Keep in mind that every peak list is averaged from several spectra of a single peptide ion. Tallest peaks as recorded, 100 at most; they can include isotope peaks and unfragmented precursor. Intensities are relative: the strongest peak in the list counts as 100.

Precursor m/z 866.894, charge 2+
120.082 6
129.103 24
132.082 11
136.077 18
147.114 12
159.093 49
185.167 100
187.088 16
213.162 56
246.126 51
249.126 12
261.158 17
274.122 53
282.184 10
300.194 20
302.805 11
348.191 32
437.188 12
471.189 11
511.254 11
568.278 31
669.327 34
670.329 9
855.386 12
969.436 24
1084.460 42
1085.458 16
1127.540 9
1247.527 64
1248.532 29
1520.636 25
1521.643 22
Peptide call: LVSWYDNE[Carbamidomethyl]TGYSNK, 99%
Monoisotopic mass: 1731.7740 Da; Explained intensity: 91%; Bonds covered: 12 of 13
Peak assignments:
y1-H2O: 129.103
imm Y: 136.077
y1: 147.114
imm W: 159.093
a2: 185.167
b2: 213.162
internal-SW-CO: 246.126
y2: 261.158
internal-SW: 274.122
b3-H2O: 282.184
b3: 300.194
y3: 348.191
internal-SWY: 437.188
y4: 511.254
y5: 568.278
y6: 669.327
y6 M+1: 670.329
y7: 855.386
y8: 969.436
y9: 1084.460
y9 M+1: 1085.458
y10: 1247.527
y10 M+1: 1248.532
y12: 1520.636
y12 M+1: 1521.643

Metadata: Species: Escherichia coli. Precursors were fragmented using HCD.